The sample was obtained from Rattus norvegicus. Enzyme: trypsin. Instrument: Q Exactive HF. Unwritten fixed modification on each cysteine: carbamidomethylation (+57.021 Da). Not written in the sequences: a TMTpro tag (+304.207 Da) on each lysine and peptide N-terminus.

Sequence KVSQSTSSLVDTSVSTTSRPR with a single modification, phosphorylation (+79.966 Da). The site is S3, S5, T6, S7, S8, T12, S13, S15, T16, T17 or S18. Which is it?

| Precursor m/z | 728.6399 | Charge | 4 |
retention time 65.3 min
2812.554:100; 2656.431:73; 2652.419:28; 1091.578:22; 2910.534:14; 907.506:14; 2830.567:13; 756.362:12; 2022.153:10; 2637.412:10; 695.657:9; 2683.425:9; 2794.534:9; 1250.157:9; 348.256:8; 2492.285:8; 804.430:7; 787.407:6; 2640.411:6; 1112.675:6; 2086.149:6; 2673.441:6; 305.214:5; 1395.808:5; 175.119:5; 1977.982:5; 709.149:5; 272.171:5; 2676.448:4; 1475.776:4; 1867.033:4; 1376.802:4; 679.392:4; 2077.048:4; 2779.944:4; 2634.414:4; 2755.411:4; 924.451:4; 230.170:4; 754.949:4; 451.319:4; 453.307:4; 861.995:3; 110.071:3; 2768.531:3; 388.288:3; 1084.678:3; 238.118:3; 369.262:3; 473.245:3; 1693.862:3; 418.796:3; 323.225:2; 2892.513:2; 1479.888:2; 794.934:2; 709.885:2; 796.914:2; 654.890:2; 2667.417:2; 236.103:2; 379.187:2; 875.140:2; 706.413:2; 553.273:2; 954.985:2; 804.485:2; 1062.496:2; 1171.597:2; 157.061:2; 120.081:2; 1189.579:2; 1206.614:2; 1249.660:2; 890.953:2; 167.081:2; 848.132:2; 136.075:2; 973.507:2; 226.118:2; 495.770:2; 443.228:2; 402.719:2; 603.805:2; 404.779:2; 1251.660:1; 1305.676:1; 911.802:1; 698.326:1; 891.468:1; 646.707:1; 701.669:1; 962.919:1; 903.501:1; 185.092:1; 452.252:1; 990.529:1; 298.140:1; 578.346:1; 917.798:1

KVS(ph)QSTSSLVDTSVSTTSRPR, with S3 as the site. It is S3, and not S5, that fits y17 2+ at 890.953 and y18 2+ at 954.985. The modification must be on S3, not on T6, to fit y17 2+ at 890.953, y18 2+ at 954.985 and y16 at 1693.862. When tested against y15 2+ at 796.914, y18 2+ at 954.985 and y16 at 1693.862, the placement at S3 holds and the placement at S7 does not.

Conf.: firm, 99%
Peak assignments: 175.119 = y1; 272.171 = y2; 305.214 = intact tag; 369.262 = b1 2+; 402.719 = y7 2+; 418.796 = b2 2+; 452.252 = y8 2+; 453.307 = b3-H3PO4 2+; 495.770 = y9 2+; 603.805 = y11 2+; 654.890 = b7-H3PO4 2+; 709.885 = y13 2+; 754.949 = b9-H3PO4 2+; 787.407 = y7-NH3; 794.934 = b9-H2O 2+; 796.914 = y15 2+; 804.430 = y7; 804.485 = b10-H3PO4 2+; 861.995 = b11-H3PO4 2+; 890.953 = y17 2+; 903.501 = y8; 954.985 = y18 2+; 973.507 = y9-NH3; 990.529 = y9; 1091.578 = y10; 1189.579 = y11-NH3; 1206.614 = y11; 1305.676 = y12; 1395.808 = b8-H3PO4; 1475.776 = b8-H2O; 1693.862 = y16; 1977.982 = y19-H3PO4; 2077.048 = y20-H3PO4